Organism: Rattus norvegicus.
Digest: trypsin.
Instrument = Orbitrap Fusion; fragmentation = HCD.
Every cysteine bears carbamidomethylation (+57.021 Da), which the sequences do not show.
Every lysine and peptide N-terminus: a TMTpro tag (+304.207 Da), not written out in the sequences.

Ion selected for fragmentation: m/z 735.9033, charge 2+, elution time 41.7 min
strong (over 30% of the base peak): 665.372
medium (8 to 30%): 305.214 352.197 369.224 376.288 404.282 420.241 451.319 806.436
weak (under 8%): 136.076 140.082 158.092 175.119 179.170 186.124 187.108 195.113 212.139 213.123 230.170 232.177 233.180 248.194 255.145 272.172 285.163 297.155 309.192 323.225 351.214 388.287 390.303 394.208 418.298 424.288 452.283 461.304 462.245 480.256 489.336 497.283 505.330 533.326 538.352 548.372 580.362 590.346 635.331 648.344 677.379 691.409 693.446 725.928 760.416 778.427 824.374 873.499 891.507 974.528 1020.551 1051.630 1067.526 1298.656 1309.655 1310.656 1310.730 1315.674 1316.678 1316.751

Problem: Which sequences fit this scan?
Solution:
- VTWDPAQPPR | 99%

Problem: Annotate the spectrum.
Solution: y1+ +R = 175.119 | y2+ +P = 272.172 | y3+ +P = 369.224 | y4+ +Q = 497.283 | y6+ +PA = 665.372 | y9+ +TWD = 1067.526 | b1+ +V = 404.282 | b2+ +T = 505.330 | b3+ +W = 691.409 | b4+ +D = 806.436 | b6+ +PA = 974.528 | y1-NH3+ = 158.092 | y2-NH3+ = 255.145 | y3-H2O+ = 351.214 | y3-NH3+ = 352.197 | y4-NH3+ = 480.256 | y6-NH3+ = 648.344 | a1+ = 376.288 | internal PP = 195.113 | internal PAQ = 297.155 | internal PAQP = 394.208 | tag ion = 305.214